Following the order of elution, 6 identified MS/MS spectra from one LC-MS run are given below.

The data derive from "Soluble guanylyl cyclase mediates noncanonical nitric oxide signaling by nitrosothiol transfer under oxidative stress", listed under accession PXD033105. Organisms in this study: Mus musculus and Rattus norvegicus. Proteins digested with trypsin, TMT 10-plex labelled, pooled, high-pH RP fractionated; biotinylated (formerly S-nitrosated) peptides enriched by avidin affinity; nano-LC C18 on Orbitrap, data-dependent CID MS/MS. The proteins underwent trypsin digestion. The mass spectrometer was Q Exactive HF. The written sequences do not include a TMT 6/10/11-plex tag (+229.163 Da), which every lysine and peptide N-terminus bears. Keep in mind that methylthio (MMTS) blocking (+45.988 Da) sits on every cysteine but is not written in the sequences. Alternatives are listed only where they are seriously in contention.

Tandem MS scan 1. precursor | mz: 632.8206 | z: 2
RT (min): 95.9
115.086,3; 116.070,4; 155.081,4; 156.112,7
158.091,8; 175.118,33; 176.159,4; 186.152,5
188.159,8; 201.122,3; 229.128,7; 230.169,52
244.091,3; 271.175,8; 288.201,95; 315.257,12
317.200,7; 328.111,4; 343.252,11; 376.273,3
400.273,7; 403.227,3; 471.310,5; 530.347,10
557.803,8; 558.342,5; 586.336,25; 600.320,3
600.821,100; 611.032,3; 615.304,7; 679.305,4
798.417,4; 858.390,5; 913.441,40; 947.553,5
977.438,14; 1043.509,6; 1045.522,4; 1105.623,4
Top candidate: LGADM[Oxidation]EDLR (high, 99%)
Peak annotations: 175.118 -> y1 | 288.201 -> y2 | 403.227 -> y3 | 679.305 -> y5 | 343.252 -> b1 | 400.273 -> b2 | 471.310 -> b3 | 586.336 -> b4 | 977.438 -> b7 | 158.091 -> y1-17 | 271.175 -> y2-17 | 615.304 -> y5-64 | 858.390 -> y8-64 | 798.417 -> b6-64 | 913.441 -> b7-64 | 315.257 -> a1 | 558.342 -> a4 | 600.821 -> precursor-64^2 | 244.091 -> internal GAD | 230.169 -> tag ion

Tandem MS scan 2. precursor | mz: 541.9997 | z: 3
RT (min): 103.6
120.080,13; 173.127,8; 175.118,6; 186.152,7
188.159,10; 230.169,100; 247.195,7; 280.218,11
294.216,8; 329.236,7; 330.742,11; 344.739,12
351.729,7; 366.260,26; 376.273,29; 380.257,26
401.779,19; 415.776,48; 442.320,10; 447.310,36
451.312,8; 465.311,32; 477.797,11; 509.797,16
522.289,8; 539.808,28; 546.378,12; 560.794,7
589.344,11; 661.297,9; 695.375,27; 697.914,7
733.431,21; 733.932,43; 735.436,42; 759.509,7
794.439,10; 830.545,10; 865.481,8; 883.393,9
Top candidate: KTAAVCVAK (high, 99%)
Peak annotations: 376.273 -> y1 | 447.310 -> y2 | 546.378 -> y3 | 695.375 -> y4 | 794.439 -> y5 | 865.481 -> y6 | 294.216 -> b1^2 | 344.739 -> b2^2 | 759.509 -> b3 | 380.257 -> b3^2 | 830.545 -> b4 | 415.776 -> b4^2 | 465.311 -> b5^2 | 539.808 -> b6^2 | 589.344 -> b7^2 | 230.169 -> tag ion

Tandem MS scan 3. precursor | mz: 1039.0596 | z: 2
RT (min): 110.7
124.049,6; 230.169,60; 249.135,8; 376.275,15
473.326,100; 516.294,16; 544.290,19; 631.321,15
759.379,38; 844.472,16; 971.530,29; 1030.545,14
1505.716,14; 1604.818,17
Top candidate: GQESAGIVTSDGSSVPK (fairly high, 90%)
Peak annotations: 376.275 -> y1 | 473.326 -> y2 | 544.290 -> b3 | 631.321 -> b4 | 759.379 -> b6 | 971.530 -> b8 | 1505.716 -> b14 | 516.294 -> a3 | 1030.545 -> precursor-17^2 | 230.169 -> tag ion

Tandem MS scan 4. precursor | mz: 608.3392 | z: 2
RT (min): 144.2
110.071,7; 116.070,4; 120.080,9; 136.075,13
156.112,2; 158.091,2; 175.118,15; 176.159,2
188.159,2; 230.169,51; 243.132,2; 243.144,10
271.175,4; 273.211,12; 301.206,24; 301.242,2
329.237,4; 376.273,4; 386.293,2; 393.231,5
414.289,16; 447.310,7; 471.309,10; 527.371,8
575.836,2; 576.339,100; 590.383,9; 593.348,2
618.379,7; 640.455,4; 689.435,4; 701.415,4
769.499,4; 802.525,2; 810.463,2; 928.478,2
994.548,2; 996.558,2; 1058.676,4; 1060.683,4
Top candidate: ALGFM[Oxidation]YIR (high, 99%)
Peak annotations: 175.118 -> y1 | 301.206 -> b1 | 414.289 -> b2 | 471.309 -> b3 | 618.379 -> b4 | 928.478 -> b6 | 158.091 -> y1-17 | 271.175 -> y2-17 | 701.415 -> b5-64 | 273.211 -> a1 | 386.293 -> a2 | 590.383 -> a4 | 576.339 -> precursor-64^2 | 120.080 -> immonium F | 136.075 -> immonium Y | 230.169 -> tag ion
Probably mixed in: ALLLEAK [z=2] - 376.273 -> y1 | 447.310 -> y2 | 527.371 -> b3 | 640.455 -> b4 | 689.435 -> y4 | 769.499 -> b5 | 802.525 -> y5

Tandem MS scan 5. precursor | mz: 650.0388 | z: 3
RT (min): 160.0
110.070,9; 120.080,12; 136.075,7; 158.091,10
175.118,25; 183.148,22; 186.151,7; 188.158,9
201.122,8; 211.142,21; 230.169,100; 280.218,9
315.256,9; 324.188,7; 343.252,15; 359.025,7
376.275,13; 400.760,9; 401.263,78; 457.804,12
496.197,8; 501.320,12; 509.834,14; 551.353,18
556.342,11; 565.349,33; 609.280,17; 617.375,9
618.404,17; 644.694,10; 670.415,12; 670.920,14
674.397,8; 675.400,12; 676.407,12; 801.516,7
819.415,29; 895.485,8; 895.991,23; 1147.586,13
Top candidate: KVDLSQPLIATCR (high, 99%)
Peak annotations: 175.118 -> y1 | 496.197 -> y4 | 609.280 -> y5 | 819.415 -> y7 | 1147.586 -> y10 | 801.516 -> b3 | 401.263 -> b3^2 | 457.804 -> b4^2 | 501.320 -> b5^2 | 565.349 -> b6^2 | 670.415 -> b8^2 | 158.091 -> y1-17 | 556.342 -> b6-18^2 | 230.169 -> tag ion | 670.920 -> b8^2 iso1

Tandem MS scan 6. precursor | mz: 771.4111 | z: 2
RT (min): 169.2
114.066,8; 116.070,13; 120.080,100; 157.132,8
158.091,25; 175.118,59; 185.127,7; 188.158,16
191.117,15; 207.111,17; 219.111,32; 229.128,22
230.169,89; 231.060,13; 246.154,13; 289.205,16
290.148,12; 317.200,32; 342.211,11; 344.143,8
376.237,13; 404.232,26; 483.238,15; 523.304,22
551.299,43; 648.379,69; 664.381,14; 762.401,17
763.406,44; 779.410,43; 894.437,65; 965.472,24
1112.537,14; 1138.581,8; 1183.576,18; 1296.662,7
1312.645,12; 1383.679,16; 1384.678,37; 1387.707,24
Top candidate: SSFIDDAFALAR (high, 99%)
Peak annotations: 175.118 -> y1 | 246.154 -> y2 | 648.379 -> y6 | 763.406 -> y7 | 1138.581 -> y10 | 317.200 -> b1 | 404.232 -> b2 | 551.299 -> b3 | 664.381 -> b4 | 779.410 -> b5 | 894.437 -> b6 | 965.472 -> b7 | 1112.537 -> b8 | 1183.576 -> b9 | 1296.662 -> b10 | 158.091 -> y1-17 | 229.128 -> y2-17 | 342.211 -> y3-17 | 289.205 -> a1 | 376.237 -> a2 | 523.304 -> a3 | 762.401 -> precursor-18^2 | 157.132 -> internal AL-28 | 185.127 -> internal AL | 191.117 -> internal AF-28 | 219.111 -> internal AF | 231.060 -> internal DD | 290.148 -> internal AFA | 344.143 -> internal IDD | 120.080 -> immonium F | 230.169 -> tag ion